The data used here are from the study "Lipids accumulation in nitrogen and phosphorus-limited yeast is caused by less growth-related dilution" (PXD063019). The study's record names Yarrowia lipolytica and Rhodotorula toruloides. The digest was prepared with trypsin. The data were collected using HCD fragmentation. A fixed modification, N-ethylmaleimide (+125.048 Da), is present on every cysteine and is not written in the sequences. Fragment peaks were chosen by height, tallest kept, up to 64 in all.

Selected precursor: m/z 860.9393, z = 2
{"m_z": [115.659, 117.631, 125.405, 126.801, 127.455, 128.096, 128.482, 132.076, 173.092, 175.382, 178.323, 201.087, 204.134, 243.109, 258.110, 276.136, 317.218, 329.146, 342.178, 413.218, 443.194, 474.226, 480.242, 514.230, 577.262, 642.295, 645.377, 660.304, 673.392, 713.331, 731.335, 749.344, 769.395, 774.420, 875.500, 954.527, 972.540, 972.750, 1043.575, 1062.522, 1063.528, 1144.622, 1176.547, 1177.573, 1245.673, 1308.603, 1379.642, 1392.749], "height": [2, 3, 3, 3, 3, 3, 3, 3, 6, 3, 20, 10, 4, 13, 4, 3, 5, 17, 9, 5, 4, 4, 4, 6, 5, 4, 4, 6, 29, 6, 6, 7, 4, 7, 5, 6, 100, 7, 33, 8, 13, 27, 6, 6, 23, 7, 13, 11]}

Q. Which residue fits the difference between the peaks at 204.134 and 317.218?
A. A gap of 113.084 fits leucine or isoleucine (L/I), residue mass 113.084.

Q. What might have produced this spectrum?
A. AEQFTTAPTTPASTLGK
Probability correct: 99%

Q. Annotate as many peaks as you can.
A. 173.09: a2; 201.09: b2; 204.13: y2; 258.11: internal-EQ; 276.14: internal-QF; 317.22: y3; 329.15: b3; 577.26: b5; 660.30: b6-H2O; 673.39: y7; 731.34: b7-H2O; 749.34: b7; 954.53: y10-H2O; 972.54: y10; 1043.58: y11; 1144.62: y12; 1245.67: y13; 1392.75: y14

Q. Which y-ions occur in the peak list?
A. y2, y3, y7, y10, y11, y12, y13 and y14.

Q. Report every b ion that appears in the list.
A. b2, b3, b5 and b7.

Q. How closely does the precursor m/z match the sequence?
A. The mass error is -2.3 ppm, as the calculated m/z is 860.9412.

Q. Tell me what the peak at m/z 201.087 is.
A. Assignment for m/z 201.087: b2, i.e. the first 2 residues (AE), charge 1+.